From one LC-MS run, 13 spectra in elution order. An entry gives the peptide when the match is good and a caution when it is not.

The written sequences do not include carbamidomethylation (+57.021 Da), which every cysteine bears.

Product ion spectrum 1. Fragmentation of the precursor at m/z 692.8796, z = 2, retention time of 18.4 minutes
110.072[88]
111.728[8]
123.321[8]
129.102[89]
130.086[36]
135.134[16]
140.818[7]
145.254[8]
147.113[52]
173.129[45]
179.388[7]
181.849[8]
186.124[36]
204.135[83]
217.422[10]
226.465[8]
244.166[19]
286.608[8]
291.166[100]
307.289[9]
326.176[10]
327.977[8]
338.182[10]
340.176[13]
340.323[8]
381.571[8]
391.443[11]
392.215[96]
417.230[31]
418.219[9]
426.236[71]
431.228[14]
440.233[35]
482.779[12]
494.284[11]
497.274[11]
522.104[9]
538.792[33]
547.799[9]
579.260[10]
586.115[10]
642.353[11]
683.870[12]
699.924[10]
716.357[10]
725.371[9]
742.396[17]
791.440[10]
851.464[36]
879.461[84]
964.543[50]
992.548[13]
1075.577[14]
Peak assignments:
- y1, 147.113
- y2, 204.135
- y3, 291.166
- y4, 392.215
- y6, 642.353
- b3, 338.182
- b4, 494.284
- b6, 742.396
- b7, 879.461
- b7^2, 440.233
- b8, 992.548
- y1-H2O, 129.102
- y1-NH3, 130.086
- y2-H2O, 186.124
- b6-NH3, 725.371
- b7-H2O^2, 431.228
- b9-H2O, 1075.577
- a2, 173.129
- a7, 851.464
- a8, 964.543
- parent-NH3^2, 683.870
- Imm-H, 110.072
Suggested sequence: SLHRFTHITSGK at M+1 (prob. 0.99)

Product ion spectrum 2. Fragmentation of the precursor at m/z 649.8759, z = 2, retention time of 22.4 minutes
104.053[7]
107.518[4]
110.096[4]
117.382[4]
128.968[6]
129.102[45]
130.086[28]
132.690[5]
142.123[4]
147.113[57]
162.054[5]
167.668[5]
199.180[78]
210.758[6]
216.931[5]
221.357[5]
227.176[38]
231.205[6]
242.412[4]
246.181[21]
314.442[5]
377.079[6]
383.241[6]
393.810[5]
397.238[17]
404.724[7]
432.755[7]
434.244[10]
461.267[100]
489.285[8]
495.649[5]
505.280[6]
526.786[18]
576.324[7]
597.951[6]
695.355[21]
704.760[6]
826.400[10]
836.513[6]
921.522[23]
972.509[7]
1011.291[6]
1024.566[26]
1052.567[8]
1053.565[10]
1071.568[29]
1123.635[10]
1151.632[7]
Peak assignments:
- y1, 147.113
- y2, 246.181
- y4, 434.244
- y5, 505.280
- y9, 972.509
- y10, 1071.568
- b2, 227.176
- b7^2, 397.238
- b8^2, 432.755
- b9, 921.522
- b9^2, 461.267
- b10, 1052.567
- b10^2, 526.786
- b11, 1151.632
- b11^2, 576.324
- y1-H2O, 129.102
- y1-NH3, 130.086
- y10-H2O, 1053.565
- a2, 199.180
- a10, 1024.566
- a11, 1123.635
- Imm-M, 104.053
Suggested sequence: IIVSRSHAGMVK at M+1 (prob. 0.99)

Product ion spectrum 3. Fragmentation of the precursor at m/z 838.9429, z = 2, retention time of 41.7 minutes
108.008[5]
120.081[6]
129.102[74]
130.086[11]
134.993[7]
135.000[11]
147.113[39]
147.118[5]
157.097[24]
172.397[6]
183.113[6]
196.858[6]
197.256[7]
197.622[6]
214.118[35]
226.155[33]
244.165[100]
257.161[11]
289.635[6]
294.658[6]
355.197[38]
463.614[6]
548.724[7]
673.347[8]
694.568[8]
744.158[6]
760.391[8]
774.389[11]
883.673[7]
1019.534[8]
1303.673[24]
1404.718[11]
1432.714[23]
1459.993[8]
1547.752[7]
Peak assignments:
- y1, 147.113
- y2, 244.165
- y6, 673.347
- y15^2, 760.391
- b2, 157.097
- b3, 214.118
- b14, 1303.673
- b15, 1432.714
- y1-NH3, 130.086
- y2-H2O, 226.155
- y3-H2O, 355.197
- a2, 129.102
- a15, 1404.718
- int. AKG, 257.161
- Imm-F, 120.081
Suggested sequence: GVGASGSFRLAKGDEPK at M+1 (prob. 0.90)

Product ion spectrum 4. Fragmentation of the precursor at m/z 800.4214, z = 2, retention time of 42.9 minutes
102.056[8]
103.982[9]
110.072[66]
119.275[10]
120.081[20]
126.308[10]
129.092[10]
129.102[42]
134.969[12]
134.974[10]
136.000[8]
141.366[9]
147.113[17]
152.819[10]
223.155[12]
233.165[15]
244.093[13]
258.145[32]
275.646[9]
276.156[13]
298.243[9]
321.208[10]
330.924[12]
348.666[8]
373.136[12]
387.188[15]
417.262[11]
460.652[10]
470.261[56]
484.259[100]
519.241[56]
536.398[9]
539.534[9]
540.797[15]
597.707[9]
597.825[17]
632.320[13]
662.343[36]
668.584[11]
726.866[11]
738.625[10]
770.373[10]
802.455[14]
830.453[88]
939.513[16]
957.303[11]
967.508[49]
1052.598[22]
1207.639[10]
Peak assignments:
- y1, 147.113
- y2, 276.156
- y4, 519.241
- y5, 632.320
- b3, 417.262
- b7, 830.453
- b8, 967.508
- b8^2, 484.259
- b9^2, 540.797
- b10^2, 597.825
- b11^2, 662.343
- b12^2, 726.866
- y1-H2O, 129.102
- y2-H2O, 258.145
- y3-H2O, 387.188
- a2, 233.165
- a7, 802.455
- a8, 939.513
- int. NE, 244.093
- int. NEE, 373.136
- Imm-E, 102.056
- Imm-H, 110.072
- Imm-F, 120.081
Suggested sequence: FIRNIGEHINEEK at M+1 (prob. 0.99)

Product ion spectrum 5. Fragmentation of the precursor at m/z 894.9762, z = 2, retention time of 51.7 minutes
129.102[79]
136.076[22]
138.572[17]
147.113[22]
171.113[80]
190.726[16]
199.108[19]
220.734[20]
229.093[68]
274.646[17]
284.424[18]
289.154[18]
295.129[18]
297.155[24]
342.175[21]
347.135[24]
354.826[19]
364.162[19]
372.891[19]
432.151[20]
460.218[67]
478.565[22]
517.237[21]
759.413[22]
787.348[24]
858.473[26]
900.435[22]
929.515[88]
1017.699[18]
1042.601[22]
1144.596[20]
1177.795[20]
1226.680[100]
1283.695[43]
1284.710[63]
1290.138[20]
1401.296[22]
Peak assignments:
- y1, 147.113
- y6, 759.413
- y7, 858.473
- y8, 929.515
- y11, 1226.680
- y12, 1283.695
- b2, 171.113
- b4, 342.175
- y1-H2O, 129.102
- int. GGN, 229.093
- Imm-Y, 136.076
Suggested sequence: LGGNYGPTVAVQREAQK at M+1 (prob. 0.99)

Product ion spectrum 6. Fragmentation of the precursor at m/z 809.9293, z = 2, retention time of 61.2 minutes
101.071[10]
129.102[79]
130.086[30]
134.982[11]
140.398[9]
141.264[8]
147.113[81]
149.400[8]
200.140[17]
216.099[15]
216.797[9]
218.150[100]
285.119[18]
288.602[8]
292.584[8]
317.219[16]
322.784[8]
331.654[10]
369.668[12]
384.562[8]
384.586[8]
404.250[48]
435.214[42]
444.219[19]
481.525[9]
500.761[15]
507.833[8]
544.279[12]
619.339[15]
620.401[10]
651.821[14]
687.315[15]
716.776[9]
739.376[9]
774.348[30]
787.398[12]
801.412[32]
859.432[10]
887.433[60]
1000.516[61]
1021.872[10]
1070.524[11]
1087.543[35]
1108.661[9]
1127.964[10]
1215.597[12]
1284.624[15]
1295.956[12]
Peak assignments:
- y1, 147.113
- y2, 218.150
- y3, 317.219
- y4, 404.250
- y6, 619.339
- b6, 687.315
- b7, 774.348
- b8, 887.433
- b8^2, 444.219
- b9, 1000.516
- b9^2, 500.761
- b10, 1087.543
- b10^2, 544.279
- b11, 1215.597
- b12^2, 651.821
- y1-H2O, 129.102
- y1-NH3, 130.086
- y2-H2O, 200.140
- b8-H2O^2, 435.214
- b10-NH3, 1070.524
- b12-H2O, 1284.624
- a8, 859.432
- parent-NH3^2, 801.412
- int. NT, 216.099
- Imm-Q, 101.071
Suggested sequence: (+43.01)-RGNNTTSLLSQSVAK (prob. 0.75)

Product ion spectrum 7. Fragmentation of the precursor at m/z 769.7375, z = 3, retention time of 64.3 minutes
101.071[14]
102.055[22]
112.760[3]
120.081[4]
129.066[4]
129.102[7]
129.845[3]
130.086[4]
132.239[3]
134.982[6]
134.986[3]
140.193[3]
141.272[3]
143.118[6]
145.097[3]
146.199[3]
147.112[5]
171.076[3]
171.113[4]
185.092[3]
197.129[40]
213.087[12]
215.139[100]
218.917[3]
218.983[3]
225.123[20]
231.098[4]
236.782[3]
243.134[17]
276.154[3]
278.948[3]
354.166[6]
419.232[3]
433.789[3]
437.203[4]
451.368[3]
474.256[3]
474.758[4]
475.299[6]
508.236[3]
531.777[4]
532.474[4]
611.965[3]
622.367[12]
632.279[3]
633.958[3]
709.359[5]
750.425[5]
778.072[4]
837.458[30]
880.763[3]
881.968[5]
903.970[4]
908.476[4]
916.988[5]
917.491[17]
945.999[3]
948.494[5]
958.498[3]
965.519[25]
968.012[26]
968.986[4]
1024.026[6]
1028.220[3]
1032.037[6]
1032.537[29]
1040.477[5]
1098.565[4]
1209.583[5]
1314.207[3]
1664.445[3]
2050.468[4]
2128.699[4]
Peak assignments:
- y1, 147.112
- y4, 475.299
- y5, 622.367
- y6, 750.425
- y7, 837.458
- y7^2, 419.232
- y8, 965.519
- y16^2, 916.988
- y18^2, 1032.037
- b2, 243.134
- y1-H2O, 129.102
- y1-NH3, 130.086
- y8-NH3, 948.494
- y8-H2O^2, 474.256
- y16-NH3^2, 908.476
- b2-H2O, 225.123
- b3-H2O, 354.166
- b11-H2O, 1209.583
- a1, 102.055
- a2, 215.139
- int. LG-CO, 143.118
- int. LG, 171.113
- int. ET-H2O, 213.087
- int. ET, 231.098
- Imm-Q, 101.071
- Imm-F, 120.081
- y8-H2O^2 13C, 474.758
- y16^2 13C, 917.491
- y18^2 13C, 1032.537
Suggested sequence: ELETAQDRNLGIQSQFTRAK at M+2 (prob. 0.80); ELETAQDRN(+0.98)LGIQSQFTRAK at M+1 (prob. 0.05)

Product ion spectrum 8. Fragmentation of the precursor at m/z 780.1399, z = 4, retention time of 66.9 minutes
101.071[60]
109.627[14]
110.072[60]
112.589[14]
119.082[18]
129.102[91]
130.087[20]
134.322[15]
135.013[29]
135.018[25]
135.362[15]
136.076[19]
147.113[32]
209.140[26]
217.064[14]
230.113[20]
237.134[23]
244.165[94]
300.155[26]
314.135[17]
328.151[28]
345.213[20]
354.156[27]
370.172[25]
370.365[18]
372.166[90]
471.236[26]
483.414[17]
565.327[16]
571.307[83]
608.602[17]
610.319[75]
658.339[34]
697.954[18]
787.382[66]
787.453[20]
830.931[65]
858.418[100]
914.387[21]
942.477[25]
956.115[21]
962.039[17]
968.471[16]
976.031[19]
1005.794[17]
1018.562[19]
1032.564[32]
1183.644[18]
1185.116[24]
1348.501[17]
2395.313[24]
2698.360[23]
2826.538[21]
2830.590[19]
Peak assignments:
- y1, 147.113
- y2, 244.165
- y3, 345.213
- y5, 571.307
- y6, 658.339
- y7, 787.382
- y8, 858.418
- b3, 372.166
- b4, 471.236
- b11^2, 610.319
- b15^2, 830.931
- y1-H2O, 129.102
- y1-NH3, 130.087
- y9-H2O, 968.471
- b3-H2O, 354.156
- b18-H2O^2, 942.477
- int. HV-CO, 209.140
- int. QT, 230.113
- int. HV, 237.134
- int. ESP, 314.135
- int. PET, 328.151
- int. PGSQ, 370.172
- Imm-Q, 101.071
- Imm-H, 110.072
Suggested sequence: SFHVSPARSIHIVNDPGSQTQAESPETPK at M+1 (prob. 0.85)

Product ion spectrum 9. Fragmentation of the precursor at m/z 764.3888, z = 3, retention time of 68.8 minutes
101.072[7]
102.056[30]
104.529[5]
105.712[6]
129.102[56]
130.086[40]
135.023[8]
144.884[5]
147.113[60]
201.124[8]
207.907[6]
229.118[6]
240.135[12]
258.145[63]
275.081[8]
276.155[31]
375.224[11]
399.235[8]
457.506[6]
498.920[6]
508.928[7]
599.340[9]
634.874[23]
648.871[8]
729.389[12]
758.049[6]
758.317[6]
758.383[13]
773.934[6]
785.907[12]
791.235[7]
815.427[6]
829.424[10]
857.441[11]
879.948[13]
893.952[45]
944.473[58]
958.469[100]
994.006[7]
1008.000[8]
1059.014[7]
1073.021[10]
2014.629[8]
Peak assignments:
- y1, 147.113
- y2, 276.155
- y3, 375.224
- b6, 729.389
- b10^2, 599.340
- b11^2, 648.871
- b13^2, 785.907
- b14^2, 829.424
- b15^2, 893.952
- b16^2, 958.469
- b17^2, 1008.000
- y1-H2O, 129.102
- y1-NH3, 130.086
- y2-H2O, 258.145
- parent-H2O^3, 758.049
- parent-NH3^3, 758.383
- int. EV-CO, 201.124
- int. EV, 229.118
- int. CN, 275.081
- Imm-Q, 101.072
- Imm-E, 102.056
Suggested sequence: SDRLRTIQLNVCNSEEVEK at M+1 (prob. 0.99)

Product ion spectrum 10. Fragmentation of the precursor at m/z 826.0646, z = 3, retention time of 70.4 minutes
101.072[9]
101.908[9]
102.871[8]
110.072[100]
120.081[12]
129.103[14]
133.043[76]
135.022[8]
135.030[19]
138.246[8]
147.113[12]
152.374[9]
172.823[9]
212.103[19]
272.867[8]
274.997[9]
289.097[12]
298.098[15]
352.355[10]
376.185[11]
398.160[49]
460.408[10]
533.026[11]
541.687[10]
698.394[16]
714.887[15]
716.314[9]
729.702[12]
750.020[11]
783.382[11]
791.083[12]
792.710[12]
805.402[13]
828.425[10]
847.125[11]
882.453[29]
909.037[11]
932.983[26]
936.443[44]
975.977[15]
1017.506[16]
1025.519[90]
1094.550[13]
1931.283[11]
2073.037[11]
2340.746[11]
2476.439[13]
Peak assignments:
- y6, 698.394
- y12^2, 714.887
- y15^2, 882.453
- y16^2, 932.983
- y18^2, 1025.519
- y19^3, 729.702
- b3, 289.097
- a2, 101.072
- Imm-H, 110.072
- Imm-F, 120.081
- Imm-C(cam), 133.043
Suggested sequence: GACHGQTGMFPRNYVTPVNRNV at M+1 (prob. 0.90)

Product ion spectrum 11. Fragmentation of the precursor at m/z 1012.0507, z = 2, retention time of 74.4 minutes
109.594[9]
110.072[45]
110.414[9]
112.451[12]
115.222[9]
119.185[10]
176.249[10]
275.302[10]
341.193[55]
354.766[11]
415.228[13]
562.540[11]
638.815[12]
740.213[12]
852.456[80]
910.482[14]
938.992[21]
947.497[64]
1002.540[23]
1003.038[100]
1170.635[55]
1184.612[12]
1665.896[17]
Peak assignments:
- y3, 341.193
- y10, 1170.635
- b8, 852.456
- y16-NH3^2, 938.992
- parent-H2O^2, 1002.540
- parent-NH3^2, 1003.038
- Imm-H, 110.072
Suggested sequence: GAPERILDRCSSILLHGK at M+1 (prob. 0.60)

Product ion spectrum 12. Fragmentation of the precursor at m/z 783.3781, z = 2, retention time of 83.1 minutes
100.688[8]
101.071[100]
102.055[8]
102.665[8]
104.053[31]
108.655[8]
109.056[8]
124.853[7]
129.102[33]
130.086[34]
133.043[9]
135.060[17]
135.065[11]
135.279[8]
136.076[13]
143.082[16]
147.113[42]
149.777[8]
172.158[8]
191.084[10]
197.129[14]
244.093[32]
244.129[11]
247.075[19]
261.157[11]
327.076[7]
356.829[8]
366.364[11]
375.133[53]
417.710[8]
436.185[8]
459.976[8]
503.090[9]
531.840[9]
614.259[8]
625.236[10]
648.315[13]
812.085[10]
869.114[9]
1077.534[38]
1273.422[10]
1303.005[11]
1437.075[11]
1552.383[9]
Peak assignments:
- y1, 147.113
- y2, 261.157
- y5, 648.315
- y9, 1077.534
- b2, 247.075
- b3, 375.133
- y1-H2O, 129.102
- y1-NH3, 130.086
- y2-NH3, 244.129
- Imm-Q, 101.071
- Imm-M, 104.053
- Imm-C(cam), 133.043
Suggested sequence: MDQITQSLCNLNK at M+1 (prob. 0.99)

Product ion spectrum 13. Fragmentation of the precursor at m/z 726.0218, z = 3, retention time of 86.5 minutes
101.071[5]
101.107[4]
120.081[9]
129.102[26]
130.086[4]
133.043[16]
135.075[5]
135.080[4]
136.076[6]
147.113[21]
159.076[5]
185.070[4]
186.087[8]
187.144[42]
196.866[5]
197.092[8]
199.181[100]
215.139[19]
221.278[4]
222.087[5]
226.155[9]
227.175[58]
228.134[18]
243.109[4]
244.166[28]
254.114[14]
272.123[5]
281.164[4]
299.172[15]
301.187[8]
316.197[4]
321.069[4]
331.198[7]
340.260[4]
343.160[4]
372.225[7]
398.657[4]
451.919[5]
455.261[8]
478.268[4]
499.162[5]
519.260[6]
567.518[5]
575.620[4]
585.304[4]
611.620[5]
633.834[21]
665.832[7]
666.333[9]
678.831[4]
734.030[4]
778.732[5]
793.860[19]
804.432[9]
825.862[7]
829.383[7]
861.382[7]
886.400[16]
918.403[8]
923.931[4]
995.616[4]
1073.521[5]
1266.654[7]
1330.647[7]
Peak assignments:
- y1, 147.113
- y2, 244.166
- y3, 301.187
- y4, 372.225
- y5, 519.260
- y12, 1330.647
- y12^2, 665.832
- y14^2, 825.862
- y15^2, 861.382
- y16^2, 918.403
- b2, 227.175
- b3, 340.260
- y1-H2O, 129.102
- y1-NH3, 130.086
- y2-H2O, 226.155
- y5-CH4SO, 455.261
- y12-CH4SO, 1266.654
- y12-CH4SO^2, 633.834
- y14-CH4SO^2, 793.860
- y15-CH4SO^2, 829.383
- y16-CH4SO^2, 886.400
- a2, 199.181
- int. LNA, 299.172
- Imm-K, 101.107
- Imm-C(cam), 133.043
- y12^2 13C, 666.333
Suggested sequence: ILLNACCPGWVRTDM(+15.99)AGPK at M+1 (prob. 0.98)

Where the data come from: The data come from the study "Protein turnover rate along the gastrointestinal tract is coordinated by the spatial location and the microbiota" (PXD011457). The biological material was derived from Mus musculus. Sample details: fraction: SAX fraction pH 11. The proteins had been digested by trypsin. Fragmentation mode: HCD.